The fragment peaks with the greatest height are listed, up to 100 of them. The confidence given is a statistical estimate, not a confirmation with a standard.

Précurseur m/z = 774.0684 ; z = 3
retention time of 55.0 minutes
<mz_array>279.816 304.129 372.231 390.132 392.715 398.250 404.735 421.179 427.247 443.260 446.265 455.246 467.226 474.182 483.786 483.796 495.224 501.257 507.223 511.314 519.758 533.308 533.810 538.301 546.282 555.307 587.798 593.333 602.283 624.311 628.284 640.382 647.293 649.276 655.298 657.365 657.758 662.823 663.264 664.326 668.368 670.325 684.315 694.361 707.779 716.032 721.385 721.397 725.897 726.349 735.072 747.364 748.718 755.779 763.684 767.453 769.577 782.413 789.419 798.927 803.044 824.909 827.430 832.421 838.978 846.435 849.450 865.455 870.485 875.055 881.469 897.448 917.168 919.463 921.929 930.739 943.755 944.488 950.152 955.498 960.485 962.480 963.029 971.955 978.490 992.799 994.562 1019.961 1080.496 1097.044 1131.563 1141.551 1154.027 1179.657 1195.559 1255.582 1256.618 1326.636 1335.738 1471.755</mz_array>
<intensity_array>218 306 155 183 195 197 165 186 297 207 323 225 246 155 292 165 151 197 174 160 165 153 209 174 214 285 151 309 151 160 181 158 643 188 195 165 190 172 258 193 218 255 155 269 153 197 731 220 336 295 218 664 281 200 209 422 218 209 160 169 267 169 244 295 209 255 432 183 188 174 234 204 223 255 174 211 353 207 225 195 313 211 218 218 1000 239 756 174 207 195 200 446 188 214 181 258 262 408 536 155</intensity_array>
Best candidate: VLNALQQNIANYEQQFGEIK
Confidence: confident, 99%
Could also be: none found
Chemical formula: C103H162N28O33; Calculated mass: 2319.1859 Da; Error: -1.1 ppm; Matched intensity: 26%; Cleavages seen: 11 of 19; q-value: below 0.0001; Protein match: DUF3467 domain-containing protein (D1631_16835, A0A3M7L7V4); Position in protein: 68-87; Protein's organism: Chryseobacterium nematophagum; Stretches of unproven order: V1-L5, G17-K20
Annotation:
* 446.265 = y4
* 511.314 = b5
* 593.333 = y5
* 655.298 = y11-NH3^2+
* 721.385 = y6
* 767.453 = b7
* 832.421 = y7-NH3
* 849.450 = y7
* 881.469 = b8
* 960.485 = y8-H2O
* 978.490 = y8
* 994.562 = b9
* 1141.551 = y9
* 1179.657 = b11
* 1255.582 = y10
* 1326.636 = y11
* 1471.755 = b13

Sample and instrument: The specimen is from Chryseobacterium nematophagum. Recorded for this sample: material: culture supernatant (secreted proteins); genotype: wild type; time: overnight culture; extract: TCA precipitation. The proteins had been digested by trypsin. Data acquired on timsTOF HT.